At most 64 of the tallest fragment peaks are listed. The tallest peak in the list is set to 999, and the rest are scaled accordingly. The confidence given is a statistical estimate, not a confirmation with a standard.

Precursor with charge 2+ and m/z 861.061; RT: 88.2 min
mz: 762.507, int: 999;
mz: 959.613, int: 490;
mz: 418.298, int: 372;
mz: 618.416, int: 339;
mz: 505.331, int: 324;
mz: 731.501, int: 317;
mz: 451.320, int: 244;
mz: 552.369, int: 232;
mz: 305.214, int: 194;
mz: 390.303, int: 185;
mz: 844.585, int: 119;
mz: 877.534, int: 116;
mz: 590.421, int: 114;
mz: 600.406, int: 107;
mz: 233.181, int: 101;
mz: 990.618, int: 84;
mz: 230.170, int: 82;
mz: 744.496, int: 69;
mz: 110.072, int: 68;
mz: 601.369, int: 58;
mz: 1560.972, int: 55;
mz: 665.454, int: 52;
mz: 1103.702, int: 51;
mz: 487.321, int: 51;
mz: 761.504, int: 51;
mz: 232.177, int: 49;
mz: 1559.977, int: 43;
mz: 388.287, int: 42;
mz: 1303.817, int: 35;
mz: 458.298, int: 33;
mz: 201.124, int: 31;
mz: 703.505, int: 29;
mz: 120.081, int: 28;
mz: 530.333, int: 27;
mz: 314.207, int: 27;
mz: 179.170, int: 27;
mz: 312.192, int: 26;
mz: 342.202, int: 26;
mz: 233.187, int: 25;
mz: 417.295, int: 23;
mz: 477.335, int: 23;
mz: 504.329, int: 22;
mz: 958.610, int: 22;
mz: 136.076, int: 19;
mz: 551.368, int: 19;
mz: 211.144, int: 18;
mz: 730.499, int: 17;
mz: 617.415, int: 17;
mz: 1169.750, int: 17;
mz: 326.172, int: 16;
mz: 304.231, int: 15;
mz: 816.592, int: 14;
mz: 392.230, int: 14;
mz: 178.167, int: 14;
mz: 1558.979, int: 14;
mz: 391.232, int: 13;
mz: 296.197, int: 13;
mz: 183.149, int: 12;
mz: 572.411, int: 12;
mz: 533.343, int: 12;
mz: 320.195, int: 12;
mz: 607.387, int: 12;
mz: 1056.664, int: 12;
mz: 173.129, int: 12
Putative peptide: [TMTpro]-ISIILDPLTK[TMTpro], 99%
Monoisotopic mass: 1720.0996 Da
Bond coverage: 9 of 9
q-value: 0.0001
Measured neutral mass: 1720.107 Da
Annotation: y_1 at 451.320, y_2 at 552.369, y_3 at 665.454, y_4 at 762.507, y_5 at 877.534, y_6 at 990.618, y_7 at 1103.702, y_9 at 1303.817, b_1 at 418.298, b_2 at 505.331, b_3 at 618.416, b_4 at 731.501, b_5 at 844.585, b_6 at 959.613, b_7 at 1056.664, b_8 at 1169.750, y_4-H2O at 744.496, b_2-H2O at 487.321, b_3-H2O at 600.406, a_1 at 390.303, a_2 at 477.335, a_3 at 590.421, a_4 at 703.505, a_5 at 816.592, internal SI-CO at 173.129, internal PL-CO at 183.149, internal SI at 201.124, internal PL at 211.144, internal SII-H2O at 296.197, internal PLT at 312.192, internal SII at 314.207, internal LDP at 326.172, internal ILD at 342.202, intact tag at 305.214

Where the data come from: The material is from Mus musculus. Conditions of this sample: run type: fraction series; material: liver; fraction: 15. Protease used: trypsin. Spectra were recorded on Orbitrap Exploris 480 using HCD fragmentation.